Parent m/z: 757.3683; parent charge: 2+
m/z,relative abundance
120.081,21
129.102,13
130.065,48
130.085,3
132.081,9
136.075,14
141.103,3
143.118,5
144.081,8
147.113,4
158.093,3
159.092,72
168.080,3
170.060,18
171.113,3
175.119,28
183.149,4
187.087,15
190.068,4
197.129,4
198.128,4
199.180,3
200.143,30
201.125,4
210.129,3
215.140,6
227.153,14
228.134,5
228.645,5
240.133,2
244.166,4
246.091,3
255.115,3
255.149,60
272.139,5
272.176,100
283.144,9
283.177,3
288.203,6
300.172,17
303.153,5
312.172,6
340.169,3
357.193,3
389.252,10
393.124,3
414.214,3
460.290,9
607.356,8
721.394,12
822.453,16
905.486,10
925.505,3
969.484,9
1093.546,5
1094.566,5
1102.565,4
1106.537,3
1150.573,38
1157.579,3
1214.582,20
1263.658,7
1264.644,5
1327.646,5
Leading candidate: WLGGMM(+15.99)TNFATIR, 0.98
Mods: oxidation on M6; Molecular formula: C67H104N18O18S2; Calculated mass: 1512.7217 Da; Error: +0.2 ppm; Explained intensity: 56%; Precursor neutral mass: 1512.722 Da; Order taken from the database: none
Ions assigned: 272.18 = a2+ | 159.09 = Imm-W | 1150.57 = y11-CH4SO+ | 175.12 = y1+ | 120.08 = Imm-F | 1214.58 = y11+ | 300.17 = b2+ | 822.45 = y7+ | 721.39 = y6+ | 389.25 = y3+ | 905.49 = y8-CH4SO+ | 460.29 = y4+ | 969.48 = y8+ | 607.36 = y5+ | 1263.66 = y12-CH4SO+ | 215.14 = TI internal | 288.20 = y2+ | 1093.55 = y10-CH4SO+ | 143.12 = LG-CO internal | 1327.65 = y12+ | 228.13 = LGG internal | 197.13 = TI-H2O internal | 246.09 = GGM internal | 357.19 = b3+ | 414.21 = b4+ | 171.11 = LG internal | 158.09 = y1-NH3+ | 393.12 = GGMM(+15.99) internal

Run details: Enzyme: trypsin. Acquisition: HCD on Q Exactive HF.